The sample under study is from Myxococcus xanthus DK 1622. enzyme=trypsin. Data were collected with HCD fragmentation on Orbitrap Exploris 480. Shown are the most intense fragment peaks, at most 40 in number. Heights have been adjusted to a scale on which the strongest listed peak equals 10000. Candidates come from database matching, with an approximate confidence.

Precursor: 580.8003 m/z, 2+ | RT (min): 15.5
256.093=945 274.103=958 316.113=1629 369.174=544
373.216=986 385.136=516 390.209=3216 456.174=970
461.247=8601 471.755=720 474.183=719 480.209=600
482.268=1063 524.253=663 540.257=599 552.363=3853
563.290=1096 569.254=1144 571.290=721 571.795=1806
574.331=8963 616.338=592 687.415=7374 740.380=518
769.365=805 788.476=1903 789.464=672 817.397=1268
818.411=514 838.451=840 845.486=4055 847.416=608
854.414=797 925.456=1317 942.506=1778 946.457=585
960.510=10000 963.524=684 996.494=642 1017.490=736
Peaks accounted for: 390.209 -> y3 | 461.247 -> y4 | 574.331 -> y5 | 687.415 -> y6 | 845.486 -> y8 | 960.510 -> y9 | 316.113 -> b3 | 474.183 -> b5 | 942.506 -> y9-H2O | 471.755 -> y9-H2O(2+) | 456.174 -> b5-H2O | 569.254 -> b6-H2O | 571.795 -> parent-H2O(2+) | 256.093 -> int(DGT-H2O) | 274.103 -> int(DGT)
Peptide matches:
* AEDGTLLASQR | firm
PTMs: none
Matched intensity: 70%
Bonds covered: 6 of 10
Taxon: Myxococcus xanthus
Neutral mass: 1159.586 Da
Peptide ends: one end was not made by the enzyme